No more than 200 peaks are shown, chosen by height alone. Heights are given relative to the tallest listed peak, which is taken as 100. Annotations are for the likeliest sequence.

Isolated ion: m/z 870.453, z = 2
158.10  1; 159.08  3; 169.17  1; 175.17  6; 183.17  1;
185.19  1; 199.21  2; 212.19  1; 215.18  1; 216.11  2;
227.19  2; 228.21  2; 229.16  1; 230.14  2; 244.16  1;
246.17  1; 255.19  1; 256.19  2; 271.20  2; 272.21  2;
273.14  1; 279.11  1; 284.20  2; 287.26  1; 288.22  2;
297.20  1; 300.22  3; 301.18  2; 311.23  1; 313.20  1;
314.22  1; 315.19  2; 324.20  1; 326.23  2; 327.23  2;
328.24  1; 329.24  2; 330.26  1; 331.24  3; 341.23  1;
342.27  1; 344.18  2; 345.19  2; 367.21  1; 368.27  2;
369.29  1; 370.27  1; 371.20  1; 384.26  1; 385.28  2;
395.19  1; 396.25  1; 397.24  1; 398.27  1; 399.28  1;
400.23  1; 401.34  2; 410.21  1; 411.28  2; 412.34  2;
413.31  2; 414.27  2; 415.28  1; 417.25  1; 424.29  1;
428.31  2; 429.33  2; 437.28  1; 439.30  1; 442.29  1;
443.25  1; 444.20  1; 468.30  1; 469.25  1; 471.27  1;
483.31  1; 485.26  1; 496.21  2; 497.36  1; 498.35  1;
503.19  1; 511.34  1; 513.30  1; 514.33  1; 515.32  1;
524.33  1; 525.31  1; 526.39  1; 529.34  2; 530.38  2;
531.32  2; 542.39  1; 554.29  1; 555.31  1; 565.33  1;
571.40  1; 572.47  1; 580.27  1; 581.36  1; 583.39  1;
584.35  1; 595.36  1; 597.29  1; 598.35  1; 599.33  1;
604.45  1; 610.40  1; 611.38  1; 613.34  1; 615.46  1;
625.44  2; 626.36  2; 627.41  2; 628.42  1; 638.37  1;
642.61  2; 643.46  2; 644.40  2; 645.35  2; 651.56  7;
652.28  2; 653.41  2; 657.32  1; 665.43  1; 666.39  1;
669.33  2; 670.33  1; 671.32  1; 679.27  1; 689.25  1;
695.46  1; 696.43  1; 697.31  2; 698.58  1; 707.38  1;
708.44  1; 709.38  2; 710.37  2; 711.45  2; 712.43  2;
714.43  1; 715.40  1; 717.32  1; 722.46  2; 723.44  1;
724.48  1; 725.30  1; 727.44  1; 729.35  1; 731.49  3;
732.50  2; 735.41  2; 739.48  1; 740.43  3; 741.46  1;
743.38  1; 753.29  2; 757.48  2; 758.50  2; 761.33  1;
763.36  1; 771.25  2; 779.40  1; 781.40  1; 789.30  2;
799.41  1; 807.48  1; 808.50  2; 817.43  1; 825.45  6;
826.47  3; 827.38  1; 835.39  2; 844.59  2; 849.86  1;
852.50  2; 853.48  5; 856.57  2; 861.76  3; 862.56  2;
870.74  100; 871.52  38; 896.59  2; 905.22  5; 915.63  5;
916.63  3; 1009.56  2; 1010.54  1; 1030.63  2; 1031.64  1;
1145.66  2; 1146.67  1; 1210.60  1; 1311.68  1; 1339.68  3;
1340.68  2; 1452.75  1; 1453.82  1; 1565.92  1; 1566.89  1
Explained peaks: y1 = 175.17; y2 = 288.22; y3 = 401.34; y4 = 530.38; y5 = 644.40; y6 = 731.49; y7 = 844.59; y8 = 915.63; y9 = 1030.63; y10 = 1145.66; y11^2 = 651.56; b3 = 324.20; b4 = 439.30; b5 = 595.36; b6 = 710.37; b7 = 825.45; b9 = 1009.56; b11 = 1210.60; b12 = 1339.68; b13 = 1452.75; b14 = 1565.92; y2-17 = 271.20; y6-17 = 714.43; a2 = 183.17; a4 = 411.28; parent-18^2 = 861.76; y6 M+1 = 732.50; y8 M+1 = 916.63; b9 M+1 = 1010.54; y9 M+1 = 1031.64; y10 M+1 = 1146.67; b12 M+1 = 1340.68; b13 M+1 = 1453.82; b14 M+1 = 1566.89
Best candidate: [Gln->pyro-Glu]-QVLDRDDAISNELLR 0.99
PTMs: cyclisation to pyroglutamate on the N-terminus | Explained intensity: 17% | Backbone bonds with an ion: 12 of 14 | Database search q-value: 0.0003 | Source protein: Uncharacterized protein (Tb10.6k15.1120, Q38A46) | Organism: Trypanosoma brucei | Observed mass: 1738.891 Da | Order not fixed by the main ion series: Q1-L3

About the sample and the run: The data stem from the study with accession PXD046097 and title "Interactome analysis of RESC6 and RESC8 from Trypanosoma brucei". In terms of species, the sample is from Trypanosoma brucei. Sample conditions: strain: procyclic form 29-13; material: mitochondrial extract; extract: streptavidin pulldown of biotinylated proteins; genotype: RESC6-TurboID, RESC14 RNAi. Digestion protease: trypsin. Instrument used: Orbitrap Fusion Lumos. Fragmentation used: HCD. MS2 resolution: low (0.5 m/z tolerance).